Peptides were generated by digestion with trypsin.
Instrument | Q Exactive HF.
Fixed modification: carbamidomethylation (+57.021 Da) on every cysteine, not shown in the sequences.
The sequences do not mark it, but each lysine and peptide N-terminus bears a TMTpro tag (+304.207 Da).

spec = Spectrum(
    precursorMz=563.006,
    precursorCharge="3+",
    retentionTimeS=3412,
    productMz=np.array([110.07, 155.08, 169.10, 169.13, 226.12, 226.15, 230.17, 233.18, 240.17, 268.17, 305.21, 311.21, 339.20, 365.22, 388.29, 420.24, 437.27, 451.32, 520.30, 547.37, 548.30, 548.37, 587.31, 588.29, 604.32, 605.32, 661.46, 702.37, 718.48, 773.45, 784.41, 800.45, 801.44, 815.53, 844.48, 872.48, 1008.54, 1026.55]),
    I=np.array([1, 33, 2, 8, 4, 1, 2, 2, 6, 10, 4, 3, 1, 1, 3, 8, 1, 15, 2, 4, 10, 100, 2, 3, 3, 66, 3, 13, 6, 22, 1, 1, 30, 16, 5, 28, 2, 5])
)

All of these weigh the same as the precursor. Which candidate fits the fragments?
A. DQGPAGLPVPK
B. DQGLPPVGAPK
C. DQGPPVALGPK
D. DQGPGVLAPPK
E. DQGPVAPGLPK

Candidate E. How many b and y ions match? 6 for A, 5 for B, 7 for C, 6 for D and 12 for E.

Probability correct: 99%
Ions assigned: 451.32: y1 | 548.37: y2 | 661.46: y3 | 718.48: y4 | 815.53: y5 | 420.24: b1 | 548.30: b2 | 605.32: b3 | 702.37: b4 | 801.44: b5 | 872.48: b6 | 1026.55: b8 | 587.31: b3-H2O | 588.29: b3-NH3 | 784.41: b5-NH3 | 1008.54: b8-H2O | 520.30: a2 | 773.45: a5 | 844.48: a6 | 155.08: int. GP | 169.10: int. AP | 226.12: int. APG | 268.17: int. PVA | 339.20: int. APGL | 365.22: int. PVAP | 305.21: whole tag